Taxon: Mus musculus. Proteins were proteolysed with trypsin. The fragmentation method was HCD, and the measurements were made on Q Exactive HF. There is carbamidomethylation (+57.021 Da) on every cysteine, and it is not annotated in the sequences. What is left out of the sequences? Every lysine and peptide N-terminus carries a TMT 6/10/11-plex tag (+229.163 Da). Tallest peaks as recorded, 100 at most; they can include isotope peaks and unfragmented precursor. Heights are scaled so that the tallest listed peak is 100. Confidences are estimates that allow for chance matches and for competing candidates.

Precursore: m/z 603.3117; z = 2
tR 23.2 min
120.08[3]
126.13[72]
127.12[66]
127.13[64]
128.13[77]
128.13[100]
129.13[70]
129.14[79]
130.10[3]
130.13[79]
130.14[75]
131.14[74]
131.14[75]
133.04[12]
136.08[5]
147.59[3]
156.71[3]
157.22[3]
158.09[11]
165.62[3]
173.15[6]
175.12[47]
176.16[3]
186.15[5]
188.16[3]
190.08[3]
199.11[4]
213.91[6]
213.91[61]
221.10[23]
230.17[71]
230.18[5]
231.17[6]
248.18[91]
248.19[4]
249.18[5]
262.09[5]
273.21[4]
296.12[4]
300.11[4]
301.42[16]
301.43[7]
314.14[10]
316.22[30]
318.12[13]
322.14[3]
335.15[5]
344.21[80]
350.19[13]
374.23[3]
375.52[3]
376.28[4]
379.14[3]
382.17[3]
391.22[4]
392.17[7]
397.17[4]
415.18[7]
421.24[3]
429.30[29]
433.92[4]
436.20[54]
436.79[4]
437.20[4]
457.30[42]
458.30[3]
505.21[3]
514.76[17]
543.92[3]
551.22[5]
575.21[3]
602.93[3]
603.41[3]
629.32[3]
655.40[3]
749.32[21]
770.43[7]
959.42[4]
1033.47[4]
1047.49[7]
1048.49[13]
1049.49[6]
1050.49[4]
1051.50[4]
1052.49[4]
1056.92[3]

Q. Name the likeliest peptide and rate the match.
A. NIPTDTCR
Chance of being right: 99%

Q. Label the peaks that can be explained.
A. y1+ 175.12 | y2+ 335.15 | y3+ 436.20 | y4+ 551.22 | y6+ 749.32 | b1+ 344.21 | b2+ 457.30 | b4+ 655.40 | b5+ 770.43 | y1-NH3+ 158.09 | y2-NH3+ 318.12 | a1+ 316.22 | a2+ 429.30 | int(PT) 199.11 | int(TC) 262.09 | int(PTD-H2O) 296.12 | int(PTD) 314.14 | int(PTDT) 415.18 | int(PTDTC) 575.21 | immonium C(cam) 133.04 | cleaved tag 230.17 | reporter ion 126.13 | reporter ion 127.12 | reporter ion 127.13 | reporter ion 128.13 | reporter ion 128.13 | reporter ion 129.13 | reporter ion 129.14 | reporter ion 130.13 | reporter ion 130.14 | reporter ion 131.14 | reporter ion 131.14 | cleaved tag isotope 231.17 | y3+ isotope 437.20 | b2+ isotope 458.30